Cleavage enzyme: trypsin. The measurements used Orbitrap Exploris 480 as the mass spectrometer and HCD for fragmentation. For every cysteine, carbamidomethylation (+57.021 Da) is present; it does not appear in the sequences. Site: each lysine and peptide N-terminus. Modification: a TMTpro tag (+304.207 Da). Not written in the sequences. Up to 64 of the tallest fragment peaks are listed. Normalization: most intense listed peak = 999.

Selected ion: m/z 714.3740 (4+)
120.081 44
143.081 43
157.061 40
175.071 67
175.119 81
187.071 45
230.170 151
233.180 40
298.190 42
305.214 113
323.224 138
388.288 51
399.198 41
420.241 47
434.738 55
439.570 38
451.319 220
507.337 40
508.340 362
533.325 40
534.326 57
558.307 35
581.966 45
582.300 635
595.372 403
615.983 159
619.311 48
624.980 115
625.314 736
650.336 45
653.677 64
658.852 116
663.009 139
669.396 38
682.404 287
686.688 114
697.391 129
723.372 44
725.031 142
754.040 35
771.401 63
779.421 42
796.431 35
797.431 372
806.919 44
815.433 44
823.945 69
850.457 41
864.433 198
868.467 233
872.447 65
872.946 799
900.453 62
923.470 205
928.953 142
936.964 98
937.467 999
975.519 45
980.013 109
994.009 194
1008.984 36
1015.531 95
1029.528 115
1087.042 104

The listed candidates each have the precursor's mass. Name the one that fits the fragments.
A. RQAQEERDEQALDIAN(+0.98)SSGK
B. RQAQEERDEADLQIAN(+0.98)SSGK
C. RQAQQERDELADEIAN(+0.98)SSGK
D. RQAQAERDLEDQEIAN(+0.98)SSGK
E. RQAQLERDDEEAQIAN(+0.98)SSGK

RQAQQERDELADEIAN(+0.98)SSGK (C).

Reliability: almost certain, 99%
Peak identities: 451.319 -> y1; 508.340 -> y2; 595.372 -> y3; 298.190 -> y3^2; 682.404 -> y4; 797.431 -> y5; 868.467 -> y6; 434.738 -> y6^2; 658.852 -> b8^2; 439.570 -> b8^3; 723.372 -> b9^2; 815.433 -> b11^2; 872.946 -> b12^2; 582.300 -> b12^3; 937.467 -> b13^2; 625.314 -> b13^3; 994.009 -> b14^2; 663.009 -> b14^3; 1029.528 -> b15^2; 686.688 -> b15^3; 1087.042 -> b16^2; 725.031 -> b16^3; 754.040 -> b17^3; 779.421 -> y5-H2O; 850.457 -> y6-H2O; 650.336 -> b8-NH3^2; 771.401 -> b10-NH3^2; 806.919 -> b11-NH3^2; 864.433 -> b12-NH3^2; 928.953 -> b13-NH3^2; 157.061 -> internal SS-H2O; 175.071 -> internal SS; 187.071 -> internal AD; 305.214 -> intact tag